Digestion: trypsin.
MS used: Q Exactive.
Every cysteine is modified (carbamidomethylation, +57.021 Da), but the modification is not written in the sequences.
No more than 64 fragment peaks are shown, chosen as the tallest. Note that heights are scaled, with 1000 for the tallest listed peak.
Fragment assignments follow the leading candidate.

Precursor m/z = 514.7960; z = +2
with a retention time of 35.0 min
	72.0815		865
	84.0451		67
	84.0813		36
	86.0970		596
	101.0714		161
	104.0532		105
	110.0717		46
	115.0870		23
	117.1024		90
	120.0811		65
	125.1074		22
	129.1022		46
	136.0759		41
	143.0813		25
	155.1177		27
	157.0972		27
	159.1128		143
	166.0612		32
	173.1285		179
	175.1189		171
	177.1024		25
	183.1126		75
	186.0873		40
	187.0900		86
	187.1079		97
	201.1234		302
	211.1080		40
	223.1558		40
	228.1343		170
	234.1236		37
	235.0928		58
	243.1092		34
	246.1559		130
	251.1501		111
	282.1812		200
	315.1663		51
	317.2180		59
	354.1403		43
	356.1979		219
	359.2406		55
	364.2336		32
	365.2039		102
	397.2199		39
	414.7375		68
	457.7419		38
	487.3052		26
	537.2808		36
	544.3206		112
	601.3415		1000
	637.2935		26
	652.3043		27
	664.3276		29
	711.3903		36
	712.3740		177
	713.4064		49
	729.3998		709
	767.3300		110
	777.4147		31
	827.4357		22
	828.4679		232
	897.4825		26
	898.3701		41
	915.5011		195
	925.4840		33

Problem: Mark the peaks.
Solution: 175.1189 y1 | 246.1559 y2 | 359.2406 y3 | 544.3206 y5 | 601.3415 y6 | 729.3998 y7 | 365.2039 y7(2+) | 828.4679 y8 | 414.7375 y8(2+) | 915.5011 y9 | 201.1234 b2 | 712.3740 y7-NH3 | 897.4825 y9-H2O | 183.1126 b2-H2O | 282.1812 b3-H2O | 173.1285 a2 | 159.1128 internal SV-CO | 186.0873 internal QG | 187.1079 internal SV | 228.1343 internal VQ | 243.1092 internal QGG | 315.1663 internal SVQ | 72.0815 V immonium | 84.0451 Q-NH3 immonium | 86.0970 L/I immonium | 101.0714 Q immonium

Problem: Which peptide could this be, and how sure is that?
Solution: LSVQGGQIAR
How sure: very strong, 99%

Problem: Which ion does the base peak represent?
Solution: m/z 601.3415 is assigned as y6, that is, the last 6 residues (GGQIAR), charge 1+.

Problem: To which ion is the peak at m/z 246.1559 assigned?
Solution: At m/z 246.1559 the ion is y2, which denotes the last 2 residues (AR), charge 1+.

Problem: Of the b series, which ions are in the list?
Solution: b2.

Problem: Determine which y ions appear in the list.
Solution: y1, y2, y3, y5, y6, y7, y8 and y9.